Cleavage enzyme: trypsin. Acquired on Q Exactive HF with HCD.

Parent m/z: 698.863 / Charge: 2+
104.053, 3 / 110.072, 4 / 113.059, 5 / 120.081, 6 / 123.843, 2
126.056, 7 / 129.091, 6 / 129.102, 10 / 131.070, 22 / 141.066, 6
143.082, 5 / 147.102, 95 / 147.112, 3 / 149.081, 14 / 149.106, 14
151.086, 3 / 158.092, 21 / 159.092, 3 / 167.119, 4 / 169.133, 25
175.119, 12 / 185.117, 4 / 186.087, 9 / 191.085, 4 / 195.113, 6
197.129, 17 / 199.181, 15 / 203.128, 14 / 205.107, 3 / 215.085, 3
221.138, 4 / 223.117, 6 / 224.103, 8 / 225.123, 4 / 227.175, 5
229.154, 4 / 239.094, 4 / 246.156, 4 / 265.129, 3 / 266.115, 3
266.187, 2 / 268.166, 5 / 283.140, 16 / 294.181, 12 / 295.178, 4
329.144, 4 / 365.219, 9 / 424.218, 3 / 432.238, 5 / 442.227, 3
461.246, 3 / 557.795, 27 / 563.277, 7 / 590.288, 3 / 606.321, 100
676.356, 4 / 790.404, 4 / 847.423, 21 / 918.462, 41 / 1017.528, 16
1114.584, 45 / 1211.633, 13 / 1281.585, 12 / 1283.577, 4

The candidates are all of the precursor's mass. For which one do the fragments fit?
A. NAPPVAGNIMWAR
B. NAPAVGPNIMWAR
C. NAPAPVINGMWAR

It's A: NAPPVAGNIMWAR. Looking at matched b and y ions, we get 16 for A, 12 for B and 12 for C.

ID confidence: 99%
Fragment ions: 104.053: Imm-M, 158.092: a2, 159.092: Imm-W, 167.119: internal PP-CO, 169.133: internal PV-CO, 175.119: y1, 186.087: b2, 195.113: internal PP, 197.129: internal PV, 246.156: y2, 265.129: b3-H2O, 266.115: b3-NH3, 268.166: internal PVA, 283.140: b3, 294.181: internal PPV, 365.219: internal APPV, 424.218: y7²⁺, 432.238: y3, 461.246: b5-H2O, 557.795: y10²⁺, 563.277: y4, 590.288: b7-NH3, 606.321: y11²⁺, 676.356: y5, 790.404: y6, 847.423: y7, 918.462: y8, 1017.528: y9, 1114.584: y10, 1211.633: y11